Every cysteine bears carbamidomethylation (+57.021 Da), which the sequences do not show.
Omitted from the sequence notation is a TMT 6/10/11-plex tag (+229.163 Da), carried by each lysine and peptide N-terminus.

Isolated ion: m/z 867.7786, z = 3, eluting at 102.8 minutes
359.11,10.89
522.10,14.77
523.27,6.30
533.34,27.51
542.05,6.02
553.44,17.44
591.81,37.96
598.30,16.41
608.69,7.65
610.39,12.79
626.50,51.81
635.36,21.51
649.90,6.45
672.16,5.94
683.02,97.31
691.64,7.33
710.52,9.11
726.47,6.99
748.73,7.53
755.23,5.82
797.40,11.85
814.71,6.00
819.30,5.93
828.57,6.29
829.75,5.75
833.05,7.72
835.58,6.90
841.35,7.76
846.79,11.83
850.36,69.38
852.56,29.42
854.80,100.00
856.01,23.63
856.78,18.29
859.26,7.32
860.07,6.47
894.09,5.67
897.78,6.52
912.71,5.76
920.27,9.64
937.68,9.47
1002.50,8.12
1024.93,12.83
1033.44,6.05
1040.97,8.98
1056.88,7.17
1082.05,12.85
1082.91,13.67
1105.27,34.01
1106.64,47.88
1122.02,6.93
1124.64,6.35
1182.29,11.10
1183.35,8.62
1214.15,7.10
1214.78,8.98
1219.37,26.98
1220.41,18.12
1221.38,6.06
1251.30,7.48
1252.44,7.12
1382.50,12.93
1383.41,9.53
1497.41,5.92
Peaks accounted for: 359.11 [y3+]; 522.10 [y4+]; 894.09 [y8+]; 1105.27 [y10+]; 553.44 [y10++]; 1219.37 [y11+]; 610.39 [y11++]; 710.52 [y13++]; 841.35 [y15++]; 672.16 [b4+]; 819.30 [b5+]; 920.27 [b6+]; 1182.29 [b8+]; 591.81 [b8++]; 1382.50 [b10+]; 691.64 [b10++]; 748.73 [b11++]; 797.40 [b12++]; 854.80 [b13++]; 897.78 [b14++]; 1040.97 [b17++]; 1122.02 [b18++]; 1214.15 [b20++]; 683.02 [b10-H2O++]; 635.36 [y5+ or b9++]; 523.27 [y4+ iso1]; 1183.35 [b8+ iso1]; 1220.41 [y11+ iso1]; 1383.41 [b10+ iso1]
Best match: DMPVFTYVSINPNSGDIYALR, 0.99
Molecular formula: C115[13C]4H182N27[15N]O35S
Monoisotopic mass: 2600.3148 Da
Precursor error: -0.3 ppm
Share of listed intensity explained: 52%
Protein match: Protocadherin-19 (Pcdh19, Q80TF3)
Measured neutral mass: 2600.314 Da
Residues the ladder does not order: D1-V4, Y7-V8, S9-I10, G15-I17, A19-L20

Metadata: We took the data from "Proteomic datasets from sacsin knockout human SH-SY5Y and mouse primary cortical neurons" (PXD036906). organism=Mus musculus. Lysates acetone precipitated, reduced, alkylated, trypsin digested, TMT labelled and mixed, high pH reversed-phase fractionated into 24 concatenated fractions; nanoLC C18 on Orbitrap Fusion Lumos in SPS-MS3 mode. Cleavage enzyme: trypsin. Fragmentation type: CID. Fragment tolerance: 0.5 m/z.